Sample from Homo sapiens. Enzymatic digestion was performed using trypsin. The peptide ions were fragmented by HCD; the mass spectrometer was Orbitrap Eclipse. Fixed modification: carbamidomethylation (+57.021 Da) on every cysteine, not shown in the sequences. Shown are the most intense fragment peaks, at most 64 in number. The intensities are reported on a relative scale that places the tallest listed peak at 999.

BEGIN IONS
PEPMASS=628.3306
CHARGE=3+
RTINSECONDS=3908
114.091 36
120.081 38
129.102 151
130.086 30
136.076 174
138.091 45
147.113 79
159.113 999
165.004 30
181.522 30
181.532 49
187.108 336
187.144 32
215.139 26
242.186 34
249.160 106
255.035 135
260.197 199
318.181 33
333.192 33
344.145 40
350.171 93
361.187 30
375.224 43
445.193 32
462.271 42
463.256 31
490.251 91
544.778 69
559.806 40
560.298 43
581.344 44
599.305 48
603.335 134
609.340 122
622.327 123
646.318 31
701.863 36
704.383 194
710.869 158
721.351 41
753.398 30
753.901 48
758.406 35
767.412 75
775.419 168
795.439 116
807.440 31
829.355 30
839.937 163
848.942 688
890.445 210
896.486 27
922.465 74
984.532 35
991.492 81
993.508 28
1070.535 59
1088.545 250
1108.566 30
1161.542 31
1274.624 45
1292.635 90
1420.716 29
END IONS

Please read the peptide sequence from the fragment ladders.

The precursor's neutral mass is 1881.970 Da, given m/z 628.3306 and charge 3+.

Take water plus a proton (19.018) as the start and read the y series from the C-terminus:
y1 147.113: +128.095 = K
y2 260.197: +113.084 = L/I
y3 375.224: +115.027 = D
y4 490.251: +115.027 = D
y5 603.335: +113.084 = L/I
y6 704.383: +101.048 = T
y7 775.419: +71.036 = A
y8 890.445: +115.026 = D
y9 991.492: +101.047 = T
y10 1088.545: +97.053 = P
y12 1292.635: +204.090 = a gap that fits F + G (order open)
What remains between the final y ion and the whole peptide (MH+)? 590.34 = unidentified residues

b fragments, read from the N-terminus, starting with one proton (1.007):
b2 187.108: +186.101 = a gap that fits S + V (order open)
b3 350.171: +163.063 = Y
b4 463.256: +113.085 = L/I
b ion 795.439: +332.183 = unidentified residues
b ion 1108.566: +313.127 = unidentified residues

b 463.256 plus y 1292.635 differs from the neutral mass plus two protons by 128.09 = K

From these steps alone: [186.101 Da]YLK[204.090 Da]PTDATLDDLK. Any L could be I.

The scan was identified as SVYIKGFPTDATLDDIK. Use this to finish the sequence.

- SV: calculated 186.100, observed 186.101
- GF: calculated 204.090, observed 204.090
Whole peptide: calculated 1881.972 Da, measured 1881.970.

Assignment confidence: 99%
Interpreted peaks:
- 147.11: y1 +K
- 260.20: y2 +I
- 375.22: y3 +D
- 490.25: y4 +D
- 603.34: y5 +L
- 704.38: y6 +T
- 775.42: y7 +A
- 890.45: y8 +D
- 991.49: y9 +T
- 1088.55: y10 +P
- 544.78: y10++
- 1292.64: y12 +GF
- 710.87: y13++ +K
- 767.41: y14++ +I
- 848.94: y15++ +Y
- 187.11: b2 +SV
- 350.17: b3 +Y
- 463.26: b4 +I
- 795.44: b7 +KGF
- 1108.57: b10 +PTD
- 129.10: y1-H2O
- 130.09: y1-NH3
- 242.19: y2-H2O
- 1070.54: y10-H2O
- 1274.62: y12-H2O
- 701.86: y13-H2O++
- 839.94: y15-H2O++
- 159.11: a2
- 622.33: p-H2O+++
- 187.14: TL-CO internal
- 215.14: TL internal
- 333.19: KGF internal
- 344.15: LDD internal
- 445.19: TLDD internal
- 462.27: YIKG internal
- 599.31: PTDATL internal
- 120.08: Imm-F
- 136.08: Imm-Y